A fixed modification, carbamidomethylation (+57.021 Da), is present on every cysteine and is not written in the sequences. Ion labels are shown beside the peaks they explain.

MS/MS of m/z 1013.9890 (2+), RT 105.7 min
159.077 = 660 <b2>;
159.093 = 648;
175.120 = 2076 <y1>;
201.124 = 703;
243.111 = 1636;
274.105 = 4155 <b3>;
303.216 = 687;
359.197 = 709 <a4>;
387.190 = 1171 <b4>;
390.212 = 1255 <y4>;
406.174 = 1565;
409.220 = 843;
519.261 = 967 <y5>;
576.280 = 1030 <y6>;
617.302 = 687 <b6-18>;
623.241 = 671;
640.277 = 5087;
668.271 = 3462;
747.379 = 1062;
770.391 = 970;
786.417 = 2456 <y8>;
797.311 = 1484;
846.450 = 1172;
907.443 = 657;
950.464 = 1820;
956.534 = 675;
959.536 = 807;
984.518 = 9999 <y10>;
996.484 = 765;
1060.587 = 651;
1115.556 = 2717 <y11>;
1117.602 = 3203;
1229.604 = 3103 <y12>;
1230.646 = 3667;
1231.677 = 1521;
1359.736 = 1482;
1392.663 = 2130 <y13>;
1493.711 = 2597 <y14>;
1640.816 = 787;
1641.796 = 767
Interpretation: SADLFTYNMPTPLGEGGTR
Probability correct: 0.99
Alternative assignments: -
Modified residues: none
Molecular formula: C88H135N23O30S
Monoisotopic mass: 2025.9466 Da
Intensity explained: 49%

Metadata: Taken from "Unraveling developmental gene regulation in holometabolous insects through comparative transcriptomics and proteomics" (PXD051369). The sample was prepared from Bombyx mori. Experimental condition: material: whole animal; time: egg, freshly laid (white); stage: egg. The protein sample was treated with trypsin for digestion. Mass spectrometer Orbitrap Exploris 480, fragmentation HCD.